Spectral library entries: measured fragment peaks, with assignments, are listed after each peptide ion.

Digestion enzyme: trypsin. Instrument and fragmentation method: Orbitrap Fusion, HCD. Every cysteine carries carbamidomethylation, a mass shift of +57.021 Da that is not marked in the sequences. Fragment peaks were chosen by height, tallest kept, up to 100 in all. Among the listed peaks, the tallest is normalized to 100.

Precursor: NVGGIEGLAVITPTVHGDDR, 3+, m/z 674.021
157.134 -> 9 internal LA-CO;
159.113 -> 5;
169.097 -> 13;
171.113 -> 10 internal GI;
171.149 -> 5;
173.128 -> 6 internal TV-CO;
173.461 -> 10;
175.119 -> 12 y1;
183.149 -> 6;
185.128 -> 9 internal LA;
185.165 -> 15 internal VI-CO;
186.124 -> 100 a2;
187.144 -> 15 internal IT-CO;
190.137 -> 15;
197.092 -> 5 b2-NH3;
197.128 -> 5 internal IT-H2O;
199.180 -> 4;
200.139 -> 5;
201.123 -> 11 internal TV;
204.134 -> 4;
207.113 -> 4;
211.144 -> 4;
212.103 -> 5;
213.160 -> 12 internal VI;
214.119 -> 33 b2;
215.139 -> 11 internal IT;
218.132 -> 5;
228.134 -> 9 internal GGI;
229.118 -> 9;
233.165 -> 4;
242.150 -> 10 internal GLA;
243.134 -> 5 internal IE;
244.093 -> 8;
244.166 -> 9;
254.150 -> 4;
261.126 -> 4;
271.140 -> 5 b3;
282.145 -> 4 internal GIE-H2O;
284.197 -> 6 internal LAV;
290.146 -> 18 y2;
300.155 -> 7 internal GIE;
311.172 -> 4;
328.161 -> 11 b4;
332.127 -> 4;
341.218 -> 9 internal GLAV;
353.182 -> 6;
357.177 -> 6 internal GGIE;
371.193 -> 7 internal EGLA;
413.250 -> 5;
414.198 -> 5;
424.256 -> 4;
440.287 -> 18;
442.265 -> 5;
448.715 -> 14 y8++;
462.195 -> 5 y4;
470.261 -> 9;
499.239 -> 8 y9++;
499.287 -> 8;
527.282 -> 6;
540.279 -> 5;
570.324 -> 5;
598.319 -> 10;
599.252 -> 14 y5;
605.316 -> 4 y11++;
639.383 -> 7;
640.831 -> 4 y12++;
653.361 -> 4;
697.386 -> 10;
731.344 -> 5;
786.447 -> 6;
802.381 -> 5;
810.470 -> 4;
816.425 -> 5;
896.420 -> 50 y8;
899.430 -> 8;
900.433 -> 19;
902.439 -> 10;
903.966 -> 6 y18++;
906.472 -> 8;
911.512 -> 4;
912.541 -> 4;
931.451 -> 6;
953.464 -> 5;
997.468 -> 38 y9;
1000.481 -> 7;
1001.482 -> 17;
1008.497 -> 5;
1060.495 -> 7;
1110.552 -> 36 y10;
1114.566 -> 17;
1116.570 -> 11;
1159.563 -> 5;
1209.620 -> 18 y11;
1212.628 -> 5;
1213.631 -> 10;
1215.639 -> 8;
1227.692 -> 8;
1280.655 -> 16 y12;
1283.661 -> 4;
1284.669 -> 8
Conf.: secure, 99%

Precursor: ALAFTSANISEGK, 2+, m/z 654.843
116.016 -> 6;
120.081 -> 50 imm. F;
126.091 -> 6;
129.102 -> 42 y1-H2O;
130.086 -> 11 y1-NH3;
133.043 -> 42;
136.076 -> 24;
141.057 -> 7;
143.118 -> 12;
147.113 -> 22 y1;
157.133 -> 50 a2;
159.067 -> 12;
159.076 -> 10;
169.133 -> 6;
171.113 -> 7;
171.149 -> 8;
173.128 -> 6;
173.463 -> 15;
175.119 -> 14;
183.112 -> 5;
183.149 -> 13;
185.128 -> 39 b2;
185.165 -> 11;
186.123 -> 10 y2-H2O;
187.107 -> 12 y2-NH3;
188.065 -> 22;
190.117 -> 11;
191.118 -> 14;
197.128 -> 6;
199.144 -> 6;
199.180 -> 29;
201.123 -> 8;
204.134 -> 41 y2;
211.144 -> 16;
213.159 -> 7;
215.103 -> 6;
215.139 -> 7;
218.112 -> 12;
226.118 -> 7;
227.175 -> 8;
228.134 -> 8;
232.066 -> 28;
244.165 -> 6;
250.077 -> 11;
256.165 -> 27 b3;
262.118 -> 8;
265.129 -> 10;
276.065 -> 10;
276.167 -> 5;
278.071 -> 17;
279.075 -> 81;
281.071 -> 7;
283.143 -> 5;
289.096 -> 6;
294.148 -> 5;
302.098 -> 12;
314.171 -> 6;
317.181 -> 8;
319.161 -> 10;
322.171 -> 17;
339.203 -> 11;
344.219 -> 17;
398.148 -> 7;
418.229 -> 6;
420.209 -> 14 y4;
425.140 -> 5;
426.143 -> 29;
438.220 -> 12;
455.246 -> 14;
457.241 -> 11;
462.256 -> 17;
517.297 -> 5;
540.186 -> 9;
543.196 -> 10;
559.283 -> 9;
568.329 -> 8;
605.283 -> 6;
608.298 -> 8;
648.358 -> 6;
659.361 -> 5;
660.366 -> 24;
662.371 -> 16;
664.379 -> 29;
665.383 -> 100;
669.396 -> 9;
670.399 -> 13;
718.373 -> 10 y7;
764.450 -> 14;
805.403 -> 16 y8;
830.423 -> 5;
847.497 -> 7;
880.493 -> 5;
881.496 -> 6;
906.450 -> 19 y9;
910.462 -> 5;
1028.568 -> 8;
1053.518 -> 14 y10;
1082.529 -> 6;
1124.553 -> 14 y11;
1128.568 -> 5
Conf.: secure, 99%

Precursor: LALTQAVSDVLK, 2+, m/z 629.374
120.080 -> 100;
126.091 -> 16;
129.102 -> 41 y1-H2O;
130.065 -> 8;
130.086 -> 22 y1-NH3;
133.043 -> 9;
136.075 -> 83;
143.117 -> 16;
147.112 -> 41 y1;
157.133 -> 56 a2;
159.076 -> 12;
159.091 -> 25;
169.133 -> 12;
173.128 -> 10;
173.464 -> 93;
175.119 -> 17;
183.112 -> 10;
183.149 -> 8;
185.128 -> 71 b2;
185.164 -> 15;
186.123 -> 15;
187.107 -> 14;
187.144 -> 26;
197.128 -> 20;
199.180 -> 14;
201.123 -> 26;
202.081 -> 12;
207.112 -> 9;
211.144 -> 13;
213.086 -> 25;
215.138 -> 38;
221.128 -> 11;
229.118 -> 32;
229.154 -> 14;
230.112 -> 9;
233.164 -> 25;
235.107 -> 15;
237.123 -> 9;
243.133 -> 12;
245.077 -> 9;
249.123 -> 16;
249.159 -> 79;
253.191 -> 10;
258.145 -> 14 internal AVS;
260.196 -> 46 y2;
261.159 -> 22;
277.154 -> 42;
283.140 -> 8 internal TQA-H2O;
284.123 -> 12;
284.140 -> 11;
298.212 -> 21 b3;
301.151 -> 14 internal TQA;
322.188 -> 9 y6-NH3++;
341.161 -> 8;
348.191 -> 41;
351.134 -> 17;
359.265 -> 11 y3;
360.156 -> 10;
368.159 -> 21;
376.161 -> 14;
381.250 -> 8 b4-H2O;
398.167 -> 13;
432.245 -> 24;
456.187 -> 19;
467.262 -> 12;
484.324 -> 25;
495.181 -> 10;
512.209 -> 13;
536.602 -> 11;
561.323 -> 24 y5;
584.350 -> 19;
609.337 -> 8;
618.319 -> 21;
627.350 -> 10;
660.393 -> 24 y6;
691.006 -> 9;
696.404 -> 15;
715.375 -> 75;
726.419 -> 13;
731.429 -> 52 y7;
735.444 -> 8;
737.345 -> 9;
768.404 -> 9;
781.371 -> 14;
797.451 -> 16;
842.468 -> 25 y8-NH3;
852.400 -> 9;
859.487 -> 30 y8;
860.479 -> 14;
869.449 -> 22;
875.407 -> 17;
882.426 -> 11;
955.430 -> 12;
960.534 -> 44 y9;
964.548 -> 15;
989.441 -> 9;
998.493 -> 23;
1029.543 -> 13;
1073.614 -> 23 y10;
1144.554 -> 8
Conf.: secure, 99%